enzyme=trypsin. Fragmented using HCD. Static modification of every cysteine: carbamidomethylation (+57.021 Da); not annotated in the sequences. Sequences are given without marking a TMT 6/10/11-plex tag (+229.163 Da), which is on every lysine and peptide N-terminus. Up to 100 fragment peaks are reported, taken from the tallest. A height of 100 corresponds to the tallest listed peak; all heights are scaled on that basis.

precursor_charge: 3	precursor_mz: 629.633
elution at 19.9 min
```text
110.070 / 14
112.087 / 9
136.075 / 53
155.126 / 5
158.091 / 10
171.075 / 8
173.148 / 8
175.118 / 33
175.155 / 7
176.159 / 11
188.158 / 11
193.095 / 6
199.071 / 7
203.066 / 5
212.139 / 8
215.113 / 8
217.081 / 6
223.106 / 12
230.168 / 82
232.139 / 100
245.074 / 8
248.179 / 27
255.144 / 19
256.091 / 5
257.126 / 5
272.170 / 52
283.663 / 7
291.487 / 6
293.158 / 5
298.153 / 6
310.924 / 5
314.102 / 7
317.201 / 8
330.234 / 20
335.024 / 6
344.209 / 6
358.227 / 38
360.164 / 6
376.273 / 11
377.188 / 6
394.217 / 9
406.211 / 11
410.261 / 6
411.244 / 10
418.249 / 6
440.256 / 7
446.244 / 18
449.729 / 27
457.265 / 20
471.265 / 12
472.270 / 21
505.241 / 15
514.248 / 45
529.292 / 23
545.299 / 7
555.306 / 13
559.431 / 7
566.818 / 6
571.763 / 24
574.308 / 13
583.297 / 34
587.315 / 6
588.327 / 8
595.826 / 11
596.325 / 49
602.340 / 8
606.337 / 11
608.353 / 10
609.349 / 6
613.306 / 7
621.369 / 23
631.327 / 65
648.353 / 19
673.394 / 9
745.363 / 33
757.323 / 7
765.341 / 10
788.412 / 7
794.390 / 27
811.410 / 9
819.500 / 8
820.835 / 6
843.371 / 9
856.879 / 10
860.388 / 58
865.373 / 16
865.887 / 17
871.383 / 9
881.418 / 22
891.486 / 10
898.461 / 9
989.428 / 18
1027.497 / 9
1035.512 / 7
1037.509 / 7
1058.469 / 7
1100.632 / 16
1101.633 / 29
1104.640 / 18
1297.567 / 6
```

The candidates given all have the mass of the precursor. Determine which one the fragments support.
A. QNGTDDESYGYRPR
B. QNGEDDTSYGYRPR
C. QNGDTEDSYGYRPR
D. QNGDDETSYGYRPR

A; QNGTDDESYGYRPR.

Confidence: 99%
Identified fragments: y1 +R 175.118, y2 +P 272.170, y5 +GYR 648.353, y6 +Y 811.410, y6++ 406.211, y7 +S 898.461, y7++ 449.729, y8 +E 1027.497, y8++ 514.248, y9++ +D 571.763, y13++ 765.341, b1 +Q 358.227, b2 +N 472.270, b3 +G 529.292, b5 +TD 745.363, b6 +D 860.388, b7 +E 989.428, b13++ 856.879, y1-NH3 158.091, y2-NH3 255.144, y3-H2O 410.261, y3-NH3 411.244, y4-NH3 574.308, y5-NH3 631.327, y6-NH3 794.390, y7-NH3 881.418, y8-H2O++ 505.241, b4-NH3 613.306, b6-NH3 843.371, b8-H2O 1058.469, a1 330.234, int. TD-H2O 199.071, int. TD 217.081, int. DE 245.074, int. GYR 377.188, Imm-R-NH3 112.087, Imm-Y 136.075, intact tag 230.168